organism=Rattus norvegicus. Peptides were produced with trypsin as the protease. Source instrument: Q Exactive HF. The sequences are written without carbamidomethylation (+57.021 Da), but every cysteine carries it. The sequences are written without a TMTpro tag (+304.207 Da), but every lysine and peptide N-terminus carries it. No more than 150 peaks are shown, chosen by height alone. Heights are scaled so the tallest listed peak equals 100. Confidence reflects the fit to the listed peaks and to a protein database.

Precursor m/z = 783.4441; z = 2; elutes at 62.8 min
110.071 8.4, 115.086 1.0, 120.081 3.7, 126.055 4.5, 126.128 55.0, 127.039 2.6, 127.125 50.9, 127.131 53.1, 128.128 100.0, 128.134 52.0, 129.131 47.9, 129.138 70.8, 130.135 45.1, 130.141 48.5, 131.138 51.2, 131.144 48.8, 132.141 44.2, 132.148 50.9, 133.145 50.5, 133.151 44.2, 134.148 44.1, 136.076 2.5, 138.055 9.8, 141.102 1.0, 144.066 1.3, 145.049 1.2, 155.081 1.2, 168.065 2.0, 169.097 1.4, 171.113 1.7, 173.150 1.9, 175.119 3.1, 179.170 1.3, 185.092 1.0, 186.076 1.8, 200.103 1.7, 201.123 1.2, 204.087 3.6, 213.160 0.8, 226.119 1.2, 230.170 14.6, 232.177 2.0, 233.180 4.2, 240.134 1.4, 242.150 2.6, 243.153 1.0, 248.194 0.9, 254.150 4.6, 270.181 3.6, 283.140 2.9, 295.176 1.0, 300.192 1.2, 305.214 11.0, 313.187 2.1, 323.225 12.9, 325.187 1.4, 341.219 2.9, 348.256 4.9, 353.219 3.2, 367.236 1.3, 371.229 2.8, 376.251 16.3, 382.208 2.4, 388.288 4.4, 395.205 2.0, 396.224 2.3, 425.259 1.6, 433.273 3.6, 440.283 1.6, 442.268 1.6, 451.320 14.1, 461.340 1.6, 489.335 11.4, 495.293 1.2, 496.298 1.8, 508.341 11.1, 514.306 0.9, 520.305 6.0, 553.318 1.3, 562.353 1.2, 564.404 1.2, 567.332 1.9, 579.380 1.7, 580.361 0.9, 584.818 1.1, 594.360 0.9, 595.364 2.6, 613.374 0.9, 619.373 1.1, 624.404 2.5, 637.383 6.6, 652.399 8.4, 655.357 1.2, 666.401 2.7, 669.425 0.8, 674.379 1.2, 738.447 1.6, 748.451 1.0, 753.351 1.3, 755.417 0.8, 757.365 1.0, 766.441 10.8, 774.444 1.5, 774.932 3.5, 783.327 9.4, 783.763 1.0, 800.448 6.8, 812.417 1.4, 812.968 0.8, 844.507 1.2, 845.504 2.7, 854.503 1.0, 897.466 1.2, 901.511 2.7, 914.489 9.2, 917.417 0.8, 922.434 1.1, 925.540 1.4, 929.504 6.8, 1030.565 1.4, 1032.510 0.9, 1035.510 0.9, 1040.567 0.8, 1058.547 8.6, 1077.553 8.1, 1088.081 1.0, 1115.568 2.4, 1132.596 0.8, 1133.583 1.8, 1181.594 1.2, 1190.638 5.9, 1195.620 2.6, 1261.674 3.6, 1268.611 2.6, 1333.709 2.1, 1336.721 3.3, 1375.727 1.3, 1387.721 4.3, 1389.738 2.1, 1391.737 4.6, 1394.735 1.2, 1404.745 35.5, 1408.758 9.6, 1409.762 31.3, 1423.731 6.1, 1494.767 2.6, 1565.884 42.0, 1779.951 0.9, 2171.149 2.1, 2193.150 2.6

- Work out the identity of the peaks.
  126.128 reporter; 127.125 reporter; 127.131 reporter; 128.128 reporter; 128.134 reporter; 129.131 reporter; 129.138 reporter; 130.135 reporter; 130.141 reporter; 131.138 reporter; 131.144 reporter; 132.141 reporter; 132.148 reporter; 133.145 reporter; 133.151 reporter; 134.148 reporter; 136.076 Y immonium; 305.214 cleaved tag; 348.256 a1; 376.251 b1; 451.320 y1; 461.340 a2; 489.335 b2; 508.341 y2; 619.373 y3-H2O; 624.404 a3; 637.383 y3; 652.399 b3; 738.447 a4; 766.441 b4; 774.444 parent-H2O 2+; 774.932 parent-NH3 2+; 800.448 y4; 897.466 y5-NH3; 901.511 a5; 914.489 y5; 929.504 b5; 1058.547 b6; 1077.553 y6; 1115.568 b7; 1190.638 y7; 1565.884 parent

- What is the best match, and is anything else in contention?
  ALYNYEGK
Conf.: almost certain, 99%

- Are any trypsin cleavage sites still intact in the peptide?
  No, none.

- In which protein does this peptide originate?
  E3 ubiquitin-protein ligase SH3RF1 (Sh3rf1, Q71F54), residues 141 to 148.